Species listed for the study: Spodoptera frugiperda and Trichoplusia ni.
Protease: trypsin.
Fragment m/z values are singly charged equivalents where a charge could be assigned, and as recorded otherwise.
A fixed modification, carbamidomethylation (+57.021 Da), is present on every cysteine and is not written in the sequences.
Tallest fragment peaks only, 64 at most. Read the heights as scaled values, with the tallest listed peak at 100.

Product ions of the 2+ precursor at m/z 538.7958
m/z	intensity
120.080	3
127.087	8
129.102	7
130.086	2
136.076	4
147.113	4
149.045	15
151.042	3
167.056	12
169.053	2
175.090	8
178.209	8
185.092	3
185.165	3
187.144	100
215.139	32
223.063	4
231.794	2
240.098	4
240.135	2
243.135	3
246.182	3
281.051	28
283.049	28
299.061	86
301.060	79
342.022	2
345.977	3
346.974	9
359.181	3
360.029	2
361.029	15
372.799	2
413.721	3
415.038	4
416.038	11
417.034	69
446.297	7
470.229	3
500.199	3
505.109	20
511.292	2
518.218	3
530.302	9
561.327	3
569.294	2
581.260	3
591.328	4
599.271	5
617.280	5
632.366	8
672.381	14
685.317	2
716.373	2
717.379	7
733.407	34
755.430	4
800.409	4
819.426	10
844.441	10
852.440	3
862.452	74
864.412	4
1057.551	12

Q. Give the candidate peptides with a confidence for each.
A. TLETADTVVK
Certainty: very high

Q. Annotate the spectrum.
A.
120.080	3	?
127.087	8	?
129.102	7	y1-H2O
130.086	2	y1-NH3
136.076	4	?
147.113	4	y1
149.045	15	?
151.042	3	?
167.056	12	?
169.053	2	?
175.090	8	?
178.209	8	?
185.092	3	?
185.165	3	?
187.144	100	a2
215.139	32	b2
223.063	4	?
231.794	2	?
240.098	4	?
240.135	2	?
243.135	3	?
246.182	3	y2
281.051	28	?
283.049	28	?
299.061	86	?
301.060	79	?
342.022	2	?
345.977	3	?
346.974	9	?
359.181	3	?
360.029	2	?
361.029	15	?
372.799	2	?
413.721	3	?
415.038	4	?
416.038	11	?
417.034	69	?
446.297	7	y4
470.229	3	?
500.199	3	?
505.109	20	?
511.292	2	?
518.218	3	?
530.302	9	?
561.327	3	y5
569.294	2	?
581.260	3	?
591.328	4	?
599.271	5	?
617.280	5	?
632.366	8	y6
672.381	14	?
685.317	2	?
716.373	2	?
717.379	7	?
733.407	34	y7
755.430	4	?
800.409	4	?
819.426	10	?
844.441	10	y8-H2O
852.440	3	?
862.452	74	y8
864.412	4	?
1057.551	12	?

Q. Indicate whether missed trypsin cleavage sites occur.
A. No site was missed.

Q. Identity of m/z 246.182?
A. Peak at m/z 246.182, assigned y2: the last 2 residues (VK), charge 1+.

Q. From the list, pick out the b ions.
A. b2.